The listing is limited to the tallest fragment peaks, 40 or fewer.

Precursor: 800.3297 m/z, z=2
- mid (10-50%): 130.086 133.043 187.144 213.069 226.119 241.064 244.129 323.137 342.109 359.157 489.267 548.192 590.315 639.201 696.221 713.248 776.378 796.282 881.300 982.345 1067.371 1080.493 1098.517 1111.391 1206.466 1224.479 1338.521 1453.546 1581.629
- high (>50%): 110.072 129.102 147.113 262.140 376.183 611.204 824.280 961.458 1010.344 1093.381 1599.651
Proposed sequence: C(+39.99)PTC(+57.02)HGQGETINDK
Assignment confidence: fair
Precursor neutral mass: 1598.645 Da
Peak identities: 110.07 -> imm. H, 129.10 -> y1-H2O, 130.09 -> y1-NH3, 133.04 -> imm. C(cam), 147.11 -> y1, 213.07 -> a2, 241.06 -> b2, 244.13 -> y2-H2O, 262.14 -> y2, 342.11 -> b3, 359.16 -> y3-NH3, 376.18 -> y3, 489.27 -> y4, 590.32 -> y5, 611.20 -> a5, 639.20 -> b5, 696.22 -> b6, 776.38 -> y7, 796.28 -> a7, 824.28 -> b7, 881.30 -> b8, 961.46 -> y9, 982.35 -> a9, 1010.34 -> b9, 1093.38 -> b10-H2O, 1098.52 -> y10, 1111.39 -> b10, 1206.47 -> b11-H2O, 1224.48 -> b11, 1338.52 -> b12, 1453.55 -> b13, 1599.65 -> precursor

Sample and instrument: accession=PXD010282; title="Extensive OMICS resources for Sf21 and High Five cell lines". The study's record names Spodoptera frugiperda and Trichoplusia ni. Digestion protease: trypsin. Fragment peaks have been charge-reduced to 1+ wherever their charge could be determined.